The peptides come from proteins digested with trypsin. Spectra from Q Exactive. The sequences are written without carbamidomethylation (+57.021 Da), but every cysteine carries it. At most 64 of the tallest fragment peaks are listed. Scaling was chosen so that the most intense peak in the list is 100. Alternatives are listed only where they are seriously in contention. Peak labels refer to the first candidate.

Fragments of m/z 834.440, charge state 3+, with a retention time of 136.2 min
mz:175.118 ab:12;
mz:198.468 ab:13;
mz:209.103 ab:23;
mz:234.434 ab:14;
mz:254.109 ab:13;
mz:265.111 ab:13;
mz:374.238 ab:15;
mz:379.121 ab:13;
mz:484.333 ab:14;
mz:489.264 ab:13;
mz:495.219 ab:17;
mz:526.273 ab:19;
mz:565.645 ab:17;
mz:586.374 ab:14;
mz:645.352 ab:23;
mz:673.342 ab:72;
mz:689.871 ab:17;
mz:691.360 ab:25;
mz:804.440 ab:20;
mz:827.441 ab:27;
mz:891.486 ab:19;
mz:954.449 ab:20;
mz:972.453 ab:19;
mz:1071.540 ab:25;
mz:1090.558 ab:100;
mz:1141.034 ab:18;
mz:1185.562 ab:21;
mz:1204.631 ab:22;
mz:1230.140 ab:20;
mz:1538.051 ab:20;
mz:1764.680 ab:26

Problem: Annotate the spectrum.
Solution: 1090.558: y10, 673.342: b6, 691.360: y6, 645.352: a6, 209.103: b2, 1185.562: b11, 954.449: b9-H2O, 804.440: y7, 891.486: y8, 972.453: b9, 526.273: b5, 374.238: y3

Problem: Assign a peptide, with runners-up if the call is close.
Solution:
1. AHVFAFPDSVNIIAQSLSTENIK (99%)

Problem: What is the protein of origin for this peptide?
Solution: DAAM (MEDL_35172, A0A8S3SYJ2), residues 178 to 200; the same sequence is also encoded elsewhere (other genes: 1).

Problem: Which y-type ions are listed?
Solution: y3, y6, y7, y8 and y10.